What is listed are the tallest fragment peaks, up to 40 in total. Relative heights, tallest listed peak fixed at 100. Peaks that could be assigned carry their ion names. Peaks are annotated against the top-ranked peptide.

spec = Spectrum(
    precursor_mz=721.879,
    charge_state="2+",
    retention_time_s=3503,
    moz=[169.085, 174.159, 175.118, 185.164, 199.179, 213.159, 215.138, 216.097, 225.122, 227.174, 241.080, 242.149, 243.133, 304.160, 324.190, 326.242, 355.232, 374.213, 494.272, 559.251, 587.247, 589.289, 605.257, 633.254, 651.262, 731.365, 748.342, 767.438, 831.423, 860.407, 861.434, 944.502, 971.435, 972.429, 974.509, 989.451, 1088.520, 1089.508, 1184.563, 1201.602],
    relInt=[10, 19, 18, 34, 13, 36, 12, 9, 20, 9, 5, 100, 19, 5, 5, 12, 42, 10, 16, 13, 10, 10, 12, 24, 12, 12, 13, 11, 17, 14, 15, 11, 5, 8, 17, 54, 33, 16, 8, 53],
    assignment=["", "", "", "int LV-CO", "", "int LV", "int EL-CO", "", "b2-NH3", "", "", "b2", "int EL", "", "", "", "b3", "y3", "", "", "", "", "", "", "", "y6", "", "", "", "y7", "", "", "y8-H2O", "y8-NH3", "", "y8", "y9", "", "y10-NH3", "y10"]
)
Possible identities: {"IQLVEEELDRAQ": "99%"}
Modified residues: none | Elemental formula: C61H103N17O23 | Share of listed intensity explained: 61% | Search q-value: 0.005 | Measured neutral mass: 1441.743 Da | Cleavage: one end was not made by the enzyme

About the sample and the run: Taxon: Ovis aries. Recorded for this sample: material: food residue from copper-alloy cauldron; setting: archaeological burial context. Protease used: trypsin. Spectra were acquired on Q Exactive.